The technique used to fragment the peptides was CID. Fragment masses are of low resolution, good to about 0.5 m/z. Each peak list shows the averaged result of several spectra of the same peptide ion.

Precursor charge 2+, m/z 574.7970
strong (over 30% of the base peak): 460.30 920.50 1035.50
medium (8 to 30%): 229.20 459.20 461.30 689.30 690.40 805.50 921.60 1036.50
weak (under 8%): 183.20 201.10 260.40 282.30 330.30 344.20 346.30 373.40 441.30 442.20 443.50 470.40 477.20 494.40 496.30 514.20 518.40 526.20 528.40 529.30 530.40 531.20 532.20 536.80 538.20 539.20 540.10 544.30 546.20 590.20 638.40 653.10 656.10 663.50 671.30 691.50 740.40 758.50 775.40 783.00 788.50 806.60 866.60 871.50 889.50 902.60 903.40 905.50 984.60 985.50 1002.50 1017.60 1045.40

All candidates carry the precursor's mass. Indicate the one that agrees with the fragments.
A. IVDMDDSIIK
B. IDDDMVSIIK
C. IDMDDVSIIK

B

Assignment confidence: secure, 99%
Fragment assignments:
  201.10 a2
  229.20 b2
  344.20 b3
  373.40 y3
  459.20 b4
  460.30 y4
  461.30 y4+i
  590.20 b5
  671.30 b6-H2O
  689.30 b6
  690.40 y6
  691.50 y6+i
  788.50 y7-NH3
  805.50 y7
  806.60 y7+i
  871.50 b8-H2O
  889.50 b8
  902.60 y8-H2O
  920.50 y8
  921.60 y8+i
  984.60 b9-H2O
  985.50 b9-H2O+i
  1002.50 b9
  1017.60 y9-H2O
  1035.50 y9
  1036.50 y9+i